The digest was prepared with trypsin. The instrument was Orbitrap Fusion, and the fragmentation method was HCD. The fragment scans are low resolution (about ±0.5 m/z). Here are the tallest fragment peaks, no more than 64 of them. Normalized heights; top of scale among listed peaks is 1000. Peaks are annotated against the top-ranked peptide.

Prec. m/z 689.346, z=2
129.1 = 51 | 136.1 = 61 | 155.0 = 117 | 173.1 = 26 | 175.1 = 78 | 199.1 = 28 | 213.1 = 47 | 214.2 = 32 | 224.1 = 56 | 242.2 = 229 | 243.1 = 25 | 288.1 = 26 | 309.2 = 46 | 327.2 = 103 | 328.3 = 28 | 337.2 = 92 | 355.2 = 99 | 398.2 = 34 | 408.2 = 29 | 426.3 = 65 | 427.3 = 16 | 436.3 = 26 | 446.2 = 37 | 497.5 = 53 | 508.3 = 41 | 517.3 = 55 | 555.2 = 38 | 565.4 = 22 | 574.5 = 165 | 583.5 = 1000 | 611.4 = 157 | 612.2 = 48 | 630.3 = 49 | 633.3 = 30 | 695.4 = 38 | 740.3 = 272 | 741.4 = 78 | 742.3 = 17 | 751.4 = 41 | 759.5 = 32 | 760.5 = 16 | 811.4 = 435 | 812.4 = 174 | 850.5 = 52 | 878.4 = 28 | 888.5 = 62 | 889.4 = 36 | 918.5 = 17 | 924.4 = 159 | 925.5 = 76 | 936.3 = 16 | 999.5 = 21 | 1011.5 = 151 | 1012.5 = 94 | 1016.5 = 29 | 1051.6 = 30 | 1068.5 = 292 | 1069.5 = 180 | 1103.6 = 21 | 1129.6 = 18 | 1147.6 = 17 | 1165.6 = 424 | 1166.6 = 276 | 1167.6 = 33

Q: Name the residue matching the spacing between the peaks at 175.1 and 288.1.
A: The gap equals 113.0 and corresponds to leucine or isoleucine (L/I), which has a residue mass of 113.1.

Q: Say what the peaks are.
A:
y1: 175.1
y2: 288.1
y4: 508.3
y5: 611.4
y6: 740.3
y7: 811.4
y8: 924.4
y9: 1011.5
y10: 1068.5
y11: 1165.6
y11^2: 583.5
b2: 213.1
y10-NH3: 1051.6
y11-H2O: 1147.6
y11-H2O^2: 574.5
b5-H2O: 436.3
a5: 426.3
immonium Y: 136.1
y5 13C: 612.2
y6 13C: 741.4
y7 13C: 812.4
y8 13C: 925.5
y9 13C: 1012.5
y10 13C: 1069.5
y11 13C: 1166.6

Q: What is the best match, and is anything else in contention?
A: (ac)-AVPGSLAECGYIR
Confidence: 99%
Other possibilities: none